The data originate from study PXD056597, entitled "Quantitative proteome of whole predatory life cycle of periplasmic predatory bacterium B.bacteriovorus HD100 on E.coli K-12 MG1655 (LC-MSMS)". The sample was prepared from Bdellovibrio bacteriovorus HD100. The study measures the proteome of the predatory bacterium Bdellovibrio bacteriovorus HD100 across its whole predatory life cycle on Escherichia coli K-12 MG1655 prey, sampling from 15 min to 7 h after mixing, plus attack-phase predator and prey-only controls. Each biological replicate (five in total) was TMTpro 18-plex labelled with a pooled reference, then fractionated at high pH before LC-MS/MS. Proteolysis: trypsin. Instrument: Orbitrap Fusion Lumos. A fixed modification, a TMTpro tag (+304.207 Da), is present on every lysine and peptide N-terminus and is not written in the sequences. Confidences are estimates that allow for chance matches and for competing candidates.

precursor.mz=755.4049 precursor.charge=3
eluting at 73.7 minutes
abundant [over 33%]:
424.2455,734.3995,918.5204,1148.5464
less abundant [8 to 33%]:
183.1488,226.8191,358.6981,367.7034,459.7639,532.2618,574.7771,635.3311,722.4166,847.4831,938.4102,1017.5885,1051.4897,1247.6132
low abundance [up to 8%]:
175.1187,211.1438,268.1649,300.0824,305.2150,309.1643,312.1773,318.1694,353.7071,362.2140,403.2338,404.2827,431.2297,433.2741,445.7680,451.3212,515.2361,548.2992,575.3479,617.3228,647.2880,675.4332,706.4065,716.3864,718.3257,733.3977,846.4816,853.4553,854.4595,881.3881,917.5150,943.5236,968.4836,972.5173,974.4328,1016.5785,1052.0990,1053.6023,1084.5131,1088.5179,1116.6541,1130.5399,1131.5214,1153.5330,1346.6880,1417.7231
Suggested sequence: QDSVIAVVPIGYADGYHR (confident, 99%)
Mass error: +0.3 ppm; Cleavages seen: 16 of 17; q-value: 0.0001; Source protein: Alanine racemase (alr, Q6MIN0); Protein positions: 282-299; Protein's organism: Bdellovibrio bacteriovorus; Neutral mass: 2263.193 Da; Stretches of unproven order: G15-Y16
Fragment assignments:
- b4, 734.3995
- y10, 1148.5464
- b6, 918.5204
- y4, 532.2618
- y8, 938.4102
- b5, 847.4831
- b7, 1017.5885
- b3, 635.3311
- int PI-CO, 183.1488
- y9, 1051.4897
- y10(2+), 574.7771
- y11, 1247.6132
- b3-H2O, 617.3228
- y6, 718.3257
- b2, 548.2992
- y10-NH3, 1131.5214
- b8, 1116.6541
- y7, 881.3881
- y1, 175.1187
- a4, 706.4065
- y5, 647.2880
- int PIG, 268.1649
- y10-H2O, 1130.5399
- b4-H2O, 716.3864
- y4-NH3, 515.2361
- y12, 1346.6880
- int PI, 211.1438
- b1, 433.2741
- y13, 1417.7231
- y2, 312.1773
- cleaved tag, 305.2150
- int PIGY, 431.2297